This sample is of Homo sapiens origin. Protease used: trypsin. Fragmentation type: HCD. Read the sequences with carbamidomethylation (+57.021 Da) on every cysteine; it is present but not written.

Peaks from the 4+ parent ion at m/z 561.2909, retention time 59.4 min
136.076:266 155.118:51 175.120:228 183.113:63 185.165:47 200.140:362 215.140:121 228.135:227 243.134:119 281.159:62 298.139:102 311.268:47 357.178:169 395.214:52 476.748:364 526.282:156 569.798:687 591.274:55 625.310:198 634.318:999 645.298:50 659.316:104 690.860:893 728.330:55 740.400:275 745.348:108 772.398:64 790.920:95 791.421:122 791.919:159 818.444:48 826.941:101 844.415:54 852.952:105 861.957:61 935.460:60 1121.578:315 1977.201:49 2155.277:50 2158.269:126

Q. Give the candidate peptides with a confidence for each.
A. NLEYAATVLESVYIDETRR
ID confidence: high, 99%

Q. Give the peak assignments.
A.
175.120	y1
281.159	y4++
395.214	y6++
476.748	y7++
526.282	y8++
569.798	y9++
634.318	y10++
690.860	y11++
740.400	y12++
790.920	y13++
861.957	y15++
228.135	b2
357.178	b3
591.274	b5
659.316	y5-NH3
772.398	y6-NH3
935.460	y7-NH3
625.310	y10-H2O++
852.952	y15-H2O++
745.348	b7-H2O
844.415	b8-H2O
200.140	a2
1121.578	precursor++
215.140	LE-CO internal
243.134	LE internal
136.076	immonium Y
791.421	y13++ 13C
791.919	y13++ 13C2

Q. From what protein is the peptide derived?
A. Dual specificity calcium/calmodulin-dependent 3',5'-cyclic nucleotide phosphodiesterase 1C (PDE1C, Q14123), residues 64 to 82.

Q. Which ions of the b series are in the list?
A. b2, b3 and b5.

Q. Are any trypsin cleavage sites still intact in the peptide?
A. The chain stayed uncut after R18, which makes 1.